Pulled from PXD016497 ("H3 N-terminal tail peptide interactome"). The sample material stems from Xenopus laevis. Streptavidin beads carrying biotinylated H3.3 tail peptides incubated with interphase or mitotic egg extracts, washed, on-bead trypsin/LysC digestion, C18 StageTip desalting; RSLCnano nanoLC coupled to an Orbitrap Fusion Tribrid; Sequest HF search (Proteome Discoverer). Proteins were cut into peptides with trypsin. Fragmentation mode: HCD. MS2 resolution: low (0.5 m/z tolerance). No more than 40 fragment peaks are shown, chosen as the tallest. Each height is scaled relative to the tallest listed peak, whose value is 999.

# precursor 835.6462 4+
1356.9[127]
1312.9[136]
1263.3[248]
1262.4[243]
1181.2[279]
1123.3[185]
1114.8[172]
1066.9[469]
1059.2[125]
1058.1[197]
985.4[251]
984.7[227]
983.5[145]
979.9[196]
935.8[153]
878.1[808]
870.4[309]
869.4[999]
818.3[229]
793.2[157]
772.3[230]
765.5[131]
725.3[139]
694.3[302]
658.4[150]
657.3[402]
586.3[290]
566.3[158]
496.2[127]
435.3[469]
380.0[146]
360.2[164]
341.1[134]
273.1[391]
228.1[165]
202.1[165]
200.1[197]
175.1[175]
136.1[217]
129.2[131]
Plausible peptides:
#1 ASNLENSTYDLYTIPKDTDSQNPDAPEGKR [0.99]
Modifications: none | Intensity explained: 64%
Labelled peaks: imm. Y (136.1), y1 (175.1), b3 (273.1), y3 (360.2), y8²⁺ (435.3), y5 (586.3), y6 (657.3), y6 iso1 (658.4), y14²⁺ (765.5), y7 (772.3), y8 (869.4), y8 iso1 (870.4), y16²⁺ (878.1), y9 (983.5), y18²⁺ or y26³⁺ (985.4), y19²⁺ (1066.9), b20²⁺ or y20-NH3²⁺ (1114.8), y20²⁺ (1123.3), y22²⁺ (1262.4), y23²⁺ (1312.9)